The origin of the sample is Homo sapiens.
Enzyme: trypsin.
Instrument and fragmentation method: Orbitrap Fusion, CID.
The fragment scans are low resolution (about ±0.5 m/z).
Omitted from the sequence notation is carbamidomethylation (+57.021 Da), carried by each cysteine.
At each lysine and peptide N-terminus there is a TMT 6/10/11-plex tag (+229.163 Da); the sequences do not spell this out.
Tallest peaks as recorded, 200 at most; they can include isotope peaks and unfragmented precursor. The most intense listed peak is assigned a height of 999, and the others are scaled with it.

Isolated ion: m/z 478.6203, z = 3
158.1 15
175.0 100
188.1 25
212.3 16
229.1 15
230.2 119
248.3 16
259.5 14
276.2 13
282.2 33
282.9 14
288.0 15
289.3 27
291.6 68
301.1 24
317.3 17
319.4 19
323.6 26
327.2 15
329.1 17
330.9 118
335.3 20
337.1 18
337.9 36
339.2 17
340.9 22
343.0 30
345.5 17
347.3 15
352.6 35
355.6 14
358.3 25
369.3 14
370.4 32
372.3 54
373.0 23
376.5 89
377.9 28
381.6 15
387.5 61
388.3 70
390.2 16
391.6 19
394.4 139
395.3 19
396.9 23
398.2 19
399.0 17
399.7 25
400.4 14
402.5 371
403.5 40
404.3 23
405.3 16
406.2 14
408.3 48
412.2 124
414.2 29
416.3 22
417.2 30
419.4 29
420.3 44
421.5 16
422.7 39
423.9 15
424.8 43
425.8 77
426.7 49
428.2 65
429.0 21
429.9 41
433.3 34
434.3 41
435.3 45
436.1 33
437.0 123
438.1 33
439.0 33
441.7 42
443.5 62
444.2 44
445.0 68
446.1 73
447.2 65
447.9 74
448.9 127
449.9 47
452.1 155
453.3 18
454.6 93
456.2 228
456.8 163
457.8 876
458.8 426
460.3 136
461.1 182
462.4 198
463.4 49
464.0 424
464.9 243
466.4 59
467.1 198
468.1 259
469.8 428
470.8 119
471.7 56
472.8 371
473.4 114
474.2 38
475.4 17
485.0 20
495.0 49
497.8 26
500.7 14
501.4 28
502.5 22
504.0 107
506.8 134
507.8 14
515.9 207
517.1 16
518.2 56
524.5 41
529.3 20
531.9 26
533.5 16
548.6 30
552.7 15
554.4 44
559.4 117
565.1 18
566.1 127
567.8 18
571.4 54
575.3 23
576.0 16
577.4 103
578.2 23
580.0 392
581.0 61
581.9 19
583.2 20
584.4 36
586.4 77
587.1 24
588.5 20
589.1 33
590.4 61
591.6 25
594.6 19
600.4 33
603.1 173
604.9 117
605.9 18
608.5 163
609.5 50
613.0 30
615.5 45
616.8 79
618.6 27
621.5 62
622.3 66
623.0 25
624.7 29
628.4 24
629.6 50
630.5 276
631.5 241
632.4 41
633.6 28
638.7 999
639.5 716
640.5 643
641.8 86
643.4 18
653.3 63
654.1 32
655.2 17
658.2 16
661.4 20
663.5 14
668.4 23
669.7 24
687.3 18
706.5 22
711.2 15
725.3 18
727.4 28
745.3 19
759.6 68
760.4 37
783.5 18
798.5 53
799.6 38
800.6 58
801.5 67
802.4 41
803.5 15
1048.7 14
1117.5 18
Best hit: SKEINQTR, probability 0.98
Mods: only the fixed ones
Monoisotopic mass: 1432.8404 Da
Backbone bonds with an ion: 7 of 7
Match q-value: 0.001
Source protein: DNA repair protein RAD50 (RAD50, Q92878)
Protein positions: 584-591
Ions assigned: 175.0 is y1; 518.2 is y4; 760.4 is y6; 559.4 is y7(2+); 402.5 is b3(2+); 515.9 is b5(2+); 580.0 is b6(2+); 630.5 is b7(2+); 506.8 is b5-H2O(2+); 472.8 is precursor-H2O(3+)